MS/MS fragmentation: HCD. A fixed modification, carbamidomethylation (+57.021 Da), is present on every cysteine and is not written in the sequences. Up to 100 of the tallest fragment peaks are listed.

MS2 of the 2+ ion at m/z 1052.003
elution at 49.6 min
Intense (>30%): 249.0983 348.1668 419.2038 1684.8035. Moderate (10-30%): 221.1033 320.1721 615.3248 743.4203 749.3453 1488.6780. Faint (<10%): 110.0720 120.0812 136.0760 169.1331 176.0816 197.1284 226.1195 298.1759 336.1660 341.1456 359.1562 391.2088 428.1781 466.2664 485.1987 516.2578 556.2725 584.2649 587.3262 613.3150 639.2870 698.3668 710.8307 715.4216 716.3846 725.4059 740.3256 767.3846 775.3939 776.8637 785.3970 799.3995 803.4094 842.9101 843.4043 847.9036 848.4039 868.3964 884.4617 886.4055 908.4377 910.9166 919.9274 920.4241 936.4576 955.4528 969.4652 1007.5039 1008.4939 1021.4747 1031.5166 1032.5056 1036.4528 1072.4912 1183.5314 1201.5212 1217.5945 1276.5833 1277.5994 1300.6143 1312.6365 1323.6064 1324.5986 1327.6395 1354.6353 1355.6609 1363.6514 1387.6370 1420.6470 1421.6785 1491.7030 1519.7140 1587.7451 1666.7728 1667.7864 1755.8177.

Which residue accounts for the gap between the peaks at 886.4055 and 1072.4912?
The interval measures 186.0857 and matches tryptophan (W), residue mass 186.0793.

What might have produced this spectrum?
  (pyro)-QHVAPVTSVEWHPQDSGVF (prob. 0.99)

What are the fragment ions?
110.07	H immonium
120.08	F immonium
169.13	internal PV-CO
197.13	internal PV
221.10	a2
226.12	internal PQ
249.10	b2
298.18	internal PVT
320.17	a3
341.15	internal PQD
348.17	b3
359.16	internal DSGV
391.21	a4
419.20	b4
428.18	internal PQDS
485.20	internal PQDSG
516.26	b5
584.26	internal PQDSGV
587.33	a6
615.32	b6
698.37	b7-H2O
716.38	b7
749.35	y7
785.40	b8-H2O
803.41	b8
842.91	y15 2+
843.40	y15 2+ iso1
847.90	b15 2+
848.40	b15 2+ iso1
868.40	y8-H2O
884.46	b9-H2O
886.41	y8
910.92	b17-H2O 2+
919.93	b17 2+
920.42	b17 2+ iso1
969.47	b18 2+
1031.52	b10
1072.49	y9
1183.53	y10-H2O
1201.52	y10
1217.59	b11
1300.61	y11
1354.64	b12
1387.64	y12
1488.68	y13
1587.75	y14
1666.77	y15-H2O
1667.79	y15-NH3
1684.80	y15
1755.82	y16

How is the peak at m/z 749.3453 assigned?
The ion y7 accounts for m/z 749.3453: the last 7 residues (PQDSGVF), charge 1+.

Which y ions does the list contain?
y7, y8, y9, y10, y11, y12, y13, y14, y15 and y16.